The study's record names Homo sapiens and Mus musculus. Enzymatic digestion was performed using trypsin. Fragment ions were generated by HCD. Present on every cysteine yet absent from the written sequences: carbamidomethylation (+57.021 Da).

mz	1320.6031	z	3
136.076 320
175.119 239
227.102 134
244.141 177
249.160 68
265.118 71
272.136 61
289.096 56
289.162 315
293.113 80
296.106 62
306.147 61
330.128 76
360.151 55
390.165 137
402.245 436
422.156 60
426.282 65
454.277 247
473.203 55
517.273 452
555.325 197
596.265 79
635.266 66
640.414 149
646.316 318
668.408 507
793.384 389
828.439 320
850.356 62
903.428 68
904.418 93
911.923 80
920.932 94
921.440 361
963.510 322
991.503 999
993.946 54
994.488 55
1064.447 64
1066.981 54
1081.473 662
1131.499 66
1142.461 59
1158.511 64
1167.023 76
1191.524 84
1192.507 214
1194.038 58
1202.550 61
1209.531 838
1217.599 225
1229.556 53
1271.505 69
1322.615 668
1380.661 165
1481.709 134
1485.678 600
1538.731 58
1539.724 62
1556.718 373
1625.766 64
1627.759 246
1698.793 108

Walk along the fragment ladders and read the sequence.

Precursor: m/z 1320.6031; charge: 3+; neutral mass: 3958.787 Da.

y ions, from the C-terminus, starting at water plus a proton (19.018):
y1 175.119: +156.101 = R
y2 289.162: +114.043 = N
y3 402.245: +113.083 = L/I
y4 517.273: +115.028 = D
y5 646.316: +129.043 = E
y6 793.384: +147.068 = F
y7 921.440: +128.056 = Q
y8 1081.473: +160.033 = C(+57.02)
y9 1209.531: +128.058 = Q
y10 1322.615: +113.084 = L/I
y11 1485.678: +163.063 = Y
y12 1556.718: +71.040 = A
y13 1627.759: +71.041 = A
y14 1698.793: +71.034 = A
Going from the last y ion to the whole peptide (MH+): 2261.00 = unidentified residues

In the b series, reading runs from the N-terminus and begins at a proton (1.007):
b2 244.141: +243.134 = possibly D + K, or R + S
b4 454.277: +210.136 = possibly L/I + P
b5 555.325: +101.048 = T
b6 668.408: +113.083 = L/I
b7 828.439: +160.031 = C(+57.02)
b8 991.503: +163.064 = Y
b10 1217.599: +226.096 = possibly E + P
b11 1380.661: +163.062 = Y
b12 1481.709: +101.048 = T
b13 1538.731: +57.022 = G
b14 1625.766: +87.035 = S

Joining the ladders at b 1625.766 and y 1698.793: 636.24 = unidentified residues

The steps fix {243.134}{210.136}TLCY{226.096}YTGS{636.24}AAAYLQCQFEDLNR, where a mass stands for residues that they leave open. Read L as L or I.

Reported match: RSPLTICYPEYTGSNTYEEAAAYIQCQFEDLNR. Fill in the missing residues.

Gap 243.134 -> RS (243.133)
Gap 210.136 -> PL (210.137)
Gap 226.096 -> PE (226.095)
Gap 636.24 -> NTYEE (636.239)
Whole peptide: calculated 3958.778 Da, measured 3958.787.

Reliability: 99%
Fragment annotation:
136.076,imm. Y
175.119,y1
227.102,internal-PE
244.141,b2
265.118,internal-YT
272.136,y2-NH3
289.096,internal-QC
289.162,y2
293.113,internal-EY
306.147,internal-AAY
330.128,internal-EEA
360.151,internal-TGSN
390.165,internal-YPE
402.245,y3
422.156,internal-YEE
426.282,a4
454.277,b4
517.273,y4
555.325,b5
596.265,y9-H2O²⁺
635.266,internal-PEYTGS
640.414,a6
646.316,y5
668.408,b6
793.384,y6
828.439,b7
903.428,y7-H2O
904.418,y7-NH3
911.923,b16-H2O²⁺
920.932,b16²⁺
921.440,y7
963.510,a8
991.503,b8
993.946,b17-NH3²⁺
1064.447,y8-NH3
1066.981,b18²⁺
1081.473,y8
1131.499,b19²⁺
1158.511,b20-NH3²⁺
1167.023,b20²⁺
1191.524,y9-H2O
1192.507,y9-NH3
1194.038,b21-NH3²⁺
1202.550,b21²⁺
1209.531,y9
1217.599,b10
1229.556,b22-NH3²⁺
1322.615,y10
1380.661,b11
1481.709,b12
1485.678,y11
1538.731,b13
1539.724,b13 iso1
1556.718,y12
1625.766,b14
1627.759,y13
1698.793,y14